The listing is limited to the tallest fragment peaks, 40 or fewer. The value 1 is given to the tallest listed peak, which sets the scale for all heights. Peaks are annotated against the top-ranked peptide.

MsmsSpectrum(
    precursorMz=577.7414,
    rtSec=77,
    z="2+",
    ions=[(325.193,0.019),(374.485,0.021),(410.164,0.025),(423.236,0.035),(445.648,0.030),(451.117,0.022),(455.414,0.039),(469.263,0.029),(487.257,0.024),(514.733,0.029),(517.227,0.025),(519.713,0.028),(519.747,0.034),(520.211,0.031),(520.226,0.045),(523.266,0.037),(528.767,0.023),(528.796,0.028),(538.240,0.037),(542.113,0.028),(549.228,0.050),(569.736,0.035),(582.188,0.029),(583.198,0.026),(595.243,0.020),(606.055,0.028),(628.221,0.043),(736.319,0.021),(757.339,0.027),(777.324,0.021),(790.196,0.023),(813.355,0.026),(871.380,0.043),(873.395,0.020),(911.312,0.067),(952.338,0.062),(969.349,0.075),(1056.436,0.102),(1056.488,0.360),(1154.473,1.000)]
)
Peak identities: y8 = 969.349 | y9++ +K = 549.228 | b5 = 582.188 | b8 +EEA = 911.312 | y7-H3PO4 = 757.339 | y8-H3PO4 = 871.380 | y8-NH3 = 952.338 | precursor = 1154.473
Possible sequences:
#1 GKNS(+79.97)DEEAPK: 90%
Elemental formula: C43H72N13O22P
Theoretical neutral mass: 1153.4652 Da
Error: +2.6 ppm
Source protein: Inhibitor of growth protein 4 (ING4, Q9UNL4)
Location: 147-156
Taxon: Homo sapiens
Observed mass: 1153.468 Da

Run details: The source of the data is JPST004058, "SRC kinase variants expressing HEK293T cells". Sample: Homo sapiens. The sample: strain: HEK293T; material: cell lysate; extract: TiO2 phosphopeptide enrichment. Digestion enzyme: trypsin.